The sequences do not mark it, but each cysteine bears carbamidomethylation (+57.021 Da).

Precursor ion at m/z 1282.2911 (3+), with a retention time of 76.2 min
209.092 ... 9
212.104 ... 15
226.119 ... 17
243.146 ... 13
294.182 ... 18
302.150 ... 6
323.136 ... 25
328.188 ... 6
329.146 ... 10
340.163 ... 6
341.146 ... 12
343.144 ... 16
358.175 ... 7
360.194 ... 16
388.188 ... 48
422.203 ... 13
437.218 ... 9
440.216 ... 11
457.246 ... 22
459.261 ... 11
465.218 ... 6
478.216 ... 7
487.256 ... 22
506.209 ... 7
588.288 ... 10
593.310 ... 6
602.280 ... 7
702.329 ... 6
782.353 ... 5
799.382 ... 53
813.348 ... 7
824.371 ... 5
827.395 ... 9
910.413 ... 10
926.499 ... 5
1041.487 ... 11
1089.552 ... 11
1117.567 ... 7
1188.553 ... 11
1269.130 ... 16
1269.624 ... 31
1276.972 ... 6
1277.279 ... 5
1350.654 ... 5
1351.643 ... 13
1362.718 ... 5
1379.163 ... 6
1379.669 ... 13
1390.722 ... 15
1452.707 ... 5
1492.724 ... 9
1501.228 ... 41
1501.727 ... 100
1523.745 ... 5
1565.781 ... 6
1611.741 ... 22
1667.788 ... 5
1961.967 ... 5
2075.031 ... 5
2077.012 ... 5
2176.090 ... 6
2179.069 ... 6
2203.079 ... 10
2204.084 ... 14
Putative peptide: [Gln->pyro-Glu]-QYIVDNKPFGYPFDRPVTLPYYFNQPNMYFK (very high)
Precursor error: +2.1 ppm; Share of listed intensity explained: 77%; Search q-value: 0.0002; Source protein: Arylphorin (LOC113516268, Q24995); Location: 646-676; Species: Galleria mellonella; Neutral mass: 3843.851 Da; Residues the ladder does not order: Q1-I3, N6-K7, P12-D14, R15-L19, P20-Y22, N24-Q25, F30-K31
Fragment assignments:
209.092 ... 9 [unassigned]
212.104 ... 15 [internal PN]
226.119 ... 17 [internal QP]
243.146 ... 13 [internal NK]
294.182 ... 18 [y_2]
302.150 ... 6 [internal PFG]
323.136 ... 25 [unassigned]
328.188 ... 6 [internal IVD]
329.146 ... 10 [internal VDN]
340.163 ... 6 [internal NQP]
341.146 ... 12 [unassigned]
343.144 ... 16 [internal PNM]
358.175 ... 7 [internal DNK]
360.194 ... 16 [a_3]
388.188 ... 48 [b_3]
422.203 ... 13 [unassigned]
437.218 ... 9 [unassigned]
440.216 ... 11 [y_3-NH3]
457.246 ... 22 [y_3]
459.261 ... 11 [a_4]
465.218 ... 6 [internal PFGY]
478.216 ... 7 [unassigned]
487.256 ... 22 [b_4]
506.209 ... 7 [internal PNMY]
588.288 ... 10 [y_4]
593.310 ... 6 [unassigned]
602.280 ... 7 [b_5]
702.329 ... 6 [y_5]
782.353 ... 5 [y_6-NH3]
799.382 ... 53 [y_6]
813.348 ... 7 [unassigned]
824.371 ... 5 [unassigned]
827.395 ... 9 [b_7-NH3]
910.413 ... 10 [y_7-NH3]
926.499 ... 5 [unassigned]
1041.487 ... 11 [y_8]
1089.552 ... 11 [y_17 2+]
1117.567 ... 7 [b_19 2+]
1188.553 ... 11 [y_9]
1269.130 ... 16 [y_20 2+]
1269.624 ... 31 [y_20 2+ isotope]
1276.972 ... 6 [unassigned]
1277.279 ... 5 [unassigned]
1350.654 ... 5 [y_21 2+]
1351.643 ... 13 [unassigned]
1362.718 ... 5 [unassigned]
1379.163 ... 6 [y_22 2+]
1379.669 ... 13 [y_22 2+ isotope]
1390.722 ... 15 [unassigned]
1452.707 ... 5 [y_23 2+]
1492.724 ... 9 [y_24-NH3 2+]
1501.228 ... 41 [y_24 2+]
1501.727 ... 100 [y_24 2+ isotope]
1523.745 ... 5 [b_25 2+]
1565.781 ... 6 [unassigned]
1611.741 ... 22 [y_12]
1667.788 ... 5 [b_14]
1961.967 ... 5 [unassigned]
2075.031 ... 5 [unassigned]
2077.012 ... 5 [unassigned]
2176.090 ... 6 [unassigned]
2179.069 ... 6 [unassigned]
2203.079 ... 10 [unassigned]
2204.084 ... 14 [unassigned]

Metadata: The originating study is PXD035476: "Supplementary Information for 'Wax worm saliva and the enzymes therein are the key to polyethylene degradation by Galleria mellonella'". Sample species: Galleria mellonella. Proteins were cut into peptides with trypsin. The mass spectrometer used for acquisition was Q Exactive HF.